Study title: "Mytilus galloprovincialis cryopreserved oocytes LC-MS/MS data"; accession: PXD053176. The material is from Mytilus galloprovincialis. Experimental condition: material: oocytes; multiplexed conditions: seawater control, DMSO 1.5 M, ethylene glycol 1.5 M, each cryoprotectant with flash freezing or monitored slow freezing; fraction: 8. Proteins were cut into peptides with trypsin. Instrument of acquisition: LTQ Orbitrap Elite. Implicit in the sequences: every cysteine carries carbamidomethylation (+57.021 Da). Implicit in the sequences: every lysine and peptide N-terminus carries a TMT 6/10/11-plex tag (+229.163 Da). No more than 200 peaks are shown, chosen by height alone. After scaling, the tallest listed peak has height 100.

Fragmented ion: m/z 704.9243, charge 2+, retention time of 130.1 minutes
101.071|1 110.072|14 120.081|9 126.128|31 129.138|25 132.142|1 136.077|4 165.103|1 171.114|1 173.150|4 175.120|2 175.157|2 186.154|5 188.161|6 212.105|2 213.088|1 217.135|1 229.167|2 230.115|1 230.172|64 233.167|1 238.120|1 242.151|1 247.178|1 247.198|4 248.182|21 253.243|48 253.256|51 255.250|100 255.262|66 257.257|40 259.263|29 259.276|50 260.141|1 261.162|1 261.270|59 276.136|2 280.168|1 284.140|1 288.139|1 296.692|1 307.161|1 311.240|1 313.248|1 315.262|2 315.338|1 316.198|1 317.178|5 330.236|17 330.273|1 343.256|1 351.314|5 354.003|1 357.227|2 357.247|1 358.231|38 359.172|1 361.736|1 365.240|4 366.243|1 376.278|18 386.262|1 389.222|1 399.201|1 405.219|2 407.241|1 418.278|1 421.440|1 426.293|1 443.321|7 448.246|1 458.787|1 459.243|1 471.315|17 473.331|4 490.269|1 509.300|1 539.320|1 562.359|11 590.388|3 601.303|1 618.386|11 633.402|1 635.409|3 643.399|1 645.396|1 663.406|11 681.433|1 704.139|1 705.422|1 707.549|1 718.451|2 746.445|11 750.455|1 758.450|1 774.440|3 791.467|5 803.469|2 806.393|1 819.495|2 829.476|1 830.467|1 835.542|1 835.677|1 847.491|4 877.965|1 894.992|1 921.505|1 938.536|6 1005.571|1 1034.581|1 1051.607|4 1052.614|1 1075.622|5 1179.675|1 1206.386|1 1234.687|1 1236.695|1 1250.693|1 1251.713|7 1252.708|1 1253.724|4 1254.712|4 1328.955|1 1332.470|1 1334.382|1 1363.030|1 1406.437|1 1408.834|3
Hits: {"QLFQTWK": "99%"}
Modified residues: only the fixed ones
Molecular formula: C62[13C]8H107N13[15N]2O15
Backbone bonds with an ion: 6 of 6
Taxon: Mytilus galloprovincialis
Precursor neutral mass: 1407.834 Da
Stretches of unproven order: none
Peak assignments: 376.278 [y1+] | 562.359 [y2+] | 663.406 [y3+] | 791.467 [y4+] | 938.536 [y5+] | 358.231 [b1+] | 471.315 [b2+] | 618.386 [b3+] | 746.445 [b4+] | 847.491 [b5+] | 645.396 [y3-H2O+] | 774.440 [y4-NH3+] | 921.505 [y5-NH3+] | 829.476 [b5-H2O+] | 830.467 [b5-NH3+] | 330.236 [a1+] | 443.321 [a2+] | 590.388 [a3+] | 718.451 [a4+] | 819.495 [a5+] | 389.222 [int LFQ] | 490.269 [int LFQT] | 101.071 [immonium Q] | 120.081 [immonium F] | 230.172 [tag ion] | 126.128 [reporter ion] | 129.138 [reporter ion]